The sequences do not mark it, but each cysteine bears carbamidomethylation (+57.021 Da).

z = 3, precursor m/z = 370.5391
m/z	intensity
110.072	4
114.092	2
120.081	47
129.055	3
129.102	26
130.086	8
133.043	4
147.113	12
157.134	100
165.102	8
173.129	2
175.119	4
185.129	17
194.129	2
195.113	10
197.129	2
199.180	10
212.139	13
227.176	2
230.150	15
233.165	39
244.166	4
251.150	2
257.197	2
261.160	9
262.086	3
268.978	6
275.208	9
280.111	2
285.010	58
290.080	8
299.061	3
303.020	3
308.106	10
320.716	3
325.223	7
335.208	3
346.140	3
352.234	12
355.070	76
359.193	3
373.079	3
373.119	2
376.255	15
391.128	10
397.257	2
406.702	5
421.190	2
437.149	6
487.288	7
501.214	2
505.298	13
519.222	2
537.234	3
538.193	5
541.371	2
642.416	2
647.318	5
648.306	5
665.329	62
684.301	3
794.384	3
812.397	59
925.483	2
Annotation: 120.08 [immonium F], 129.10 [y1-H2O+], 130.09 [y1-NH3+], 133.04 [immonium C(cam)], 147.11 [y1+], 157.13 [a2+], 185.13 [b2+], 199.18 [internal-II-CO], 212.14 [internal-TK-H2O], 227.18 [internal-II], 230.15 [internal-TK], 233.17 [internal-IF-CO], 257.20 [y2-H2O+], 261.16 [internal-IF], 262.09 [internal-CE-CO], 275.21 [y2+], 280.11 [internal-FC-CO], 290.08 [internal-CE], 308.11 [internal-FC], 359.19 [internal-ETK], 373.12 [internal-CET-H2O], 376.26 [y3+], 391.13 [internal-CET], 406.70 [y6++], 421.19 [internal-IFC], 437.15 [internal-FCE], 487.29 [y4-H2O+], 505.30 [y4+], 519.22 [internal-CETK], 538.19 [internal-FCET], 647.32 [y5-H2O+], 648.31 [y5-NH3+], 665.33 [y5+], 794.38 [y6-H2O+], 812.40 [y6+], 925.48 [y7+]
Peptide: AIIFCETKK (very high)
Monoisotopic mass: 1108.5951 Da | Error: +0.4 ppm | Bond coverage: 7 of 8 | Protein: ATP-dependent RNA helicase DDX50 (DDX50, Q9BQ39) | Precursor neutral mass: 1108.595 Da

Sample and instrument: Biological source: Homo sapiens. Experimental condition: strain: HEK293T; material: cells; method: Q Exactive, data-dependent MS/MS. Proteolytic enzyme: trypsin. The method of fragmentation was HCD.